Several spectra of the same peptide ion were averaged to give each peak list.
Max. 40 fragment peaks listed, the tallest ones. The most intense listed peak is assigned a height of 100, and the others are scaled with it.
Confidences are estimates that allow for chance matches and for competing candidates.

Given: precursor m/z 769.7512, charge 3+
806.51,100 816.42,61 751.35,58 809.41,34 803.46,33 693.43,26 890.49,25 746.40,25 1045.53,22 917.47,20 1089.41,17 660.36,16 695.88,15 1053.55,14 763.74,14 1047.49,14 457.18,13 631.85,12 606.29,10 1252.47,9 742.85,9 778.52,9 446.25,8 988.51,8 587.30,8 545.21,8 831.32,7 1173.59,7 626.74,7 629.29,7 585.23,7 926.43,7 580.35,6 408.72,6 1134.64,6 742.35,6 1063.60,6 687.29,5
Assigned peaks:
606.29 y_5
816.42 y_7
408.72 y_7++
917.47 y_8
988.51 y_9
1045.53 y_10
1173.59 y_11
587.30 y_11++
751.35 y_14++
580.35 b_6
693.43 b_7
806.51 b_8
1063.60 b_10
1134.64 b_11
631.85 b_12++
660.36 b_13++
695.88 b_14++
746.40 b_15++
742.35 y_14-H2O++
742.85 y_14-NH3++
778.52 a_8
763.74 precursor-H2O+++
457.18 int. PC(cam)AQ
585.23 int. PC(cam)AQGA
Peptide candidates:
1. RPAVVGLIPC(cam)AQGATPIASWSR [0.90]
Mods: carbamidomethylation on C10; Chemical formula: C102H167N31O28S; Theoretical neutral mass: 2306.2318 Da; Intensity explained: 71%; Backbone bonds with an ion: 10 of 21; Residues whose order the peaks leave open: R1-G6, P9-C10, P16-I17, A18-R22

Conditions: The sample comes from Zea mays. The experiment used CID for fragmentation.